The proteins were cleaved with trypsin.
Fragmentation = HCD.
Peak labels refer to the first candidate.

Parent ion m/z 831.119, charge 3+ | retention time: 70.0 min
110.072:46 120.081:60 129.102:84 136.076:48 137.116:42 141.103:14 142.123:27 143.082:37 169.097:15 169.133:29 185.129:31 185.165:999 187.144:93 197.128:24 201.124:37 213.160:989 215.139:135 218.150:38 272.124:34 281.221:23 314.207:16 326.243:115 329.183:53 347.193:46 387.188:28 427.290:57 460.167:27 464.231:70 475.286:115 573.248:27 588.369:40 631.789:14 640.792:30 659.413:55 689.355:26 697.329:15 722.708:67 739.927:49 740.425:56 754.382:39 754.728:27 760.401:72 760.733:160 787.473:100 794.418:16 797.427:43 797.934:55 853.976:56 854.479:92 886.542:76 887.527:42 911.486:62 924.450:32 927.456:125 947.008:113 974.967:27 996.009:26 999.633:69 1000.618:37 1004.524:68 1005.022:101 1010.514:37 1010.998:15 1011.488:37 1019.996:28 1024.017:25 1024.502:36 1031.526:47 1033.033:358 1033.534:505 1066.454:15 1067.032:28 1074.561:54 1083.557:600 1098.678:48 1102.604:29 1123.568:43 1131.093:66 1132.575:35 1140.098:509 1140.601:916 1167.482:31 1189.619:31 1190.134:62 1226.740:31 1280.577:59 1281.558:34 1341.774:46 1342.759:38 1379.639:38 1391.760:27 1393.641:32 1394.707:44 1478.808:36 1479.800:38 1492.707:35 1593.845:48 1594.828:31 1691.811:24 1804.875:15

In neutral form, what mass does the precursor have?
2490.335 Da, the result of (m/z minus 1.00728) times 3.

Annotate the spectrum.
| m/z | ion |
|---|---|
| 110.072 | immonium H |
| 129.102 | y1-H2O |
| 185.129 | internal AI |
| 185.165 | a2 |
| 187.144 | internal IT-CO |
| 197.128 | internal IT-H2O |
| 201.124 | y2-NH3 |
| 213.160 | b2 |
| 215.139 | internal IT |
| 218.150 | y2 |
| 314.207 | internal VIT |
| 326.243 | b3 |
| 329.183 | y3-H2O |
| 347.193 | y3 |
| 387.188 | internal ITGD |
| 427.290 | b4 |
| 475.286 | y4 |
| 588.369 | y5 |
| 659.413 | y6 |
| 697.329 | b13++ |
| 722.708 | y20+++ |
| 739.927 | y13++ |
| 740.425 | y13++ 13C |
| 760.401 | y21+++ |
| 760.733 | y21+++ 13C |
| 787.473 | y7 |
| 794.418 | b15-H2O++ |
| 797.427 | y14++ |
| 797.934 | y14++ 13C |
| 853.976 | y15++ |
| 854.479 | y15++ 13C |
| 886.542 | y8 |
| 911.486 | y16++ |
| 947.008 | y17++ |
| 996.009 | y18-NH3++ |
| 999.633 | y9 |
| 1004.524 | y18++ |
| 1005.022 | y18++ 13C |
| 1024.017 | y19-H2O++ |
| 1024.502 | y19-NH3++ |
| 1033.033 | y19++ |
| 1033.534 | y19++ 13C |
| 1074.561 | y20-H2O++ |
| 1083.557 | y20++ |
| 1098.678 | y10 |
| 1131.093 | y21-H2O++ |
| 1132.575 | b11-H2O |
| 1140.098 | y21++ |
| 1140.601 | y21++ 13C |
| 1189.619 | y22++ |
| 1226.740 | y11 |
| 1341.774 | y12 |
| 1393.641 | b13 |
| 1478.808 | y13 |
| 1479.800 | y13 13C |
| 1492.707 | b14 |
| 1593.845 | y14 |

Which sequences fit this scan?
{"IVITGDADIDHDQVLVQAIKEAK": "very high, 99%"}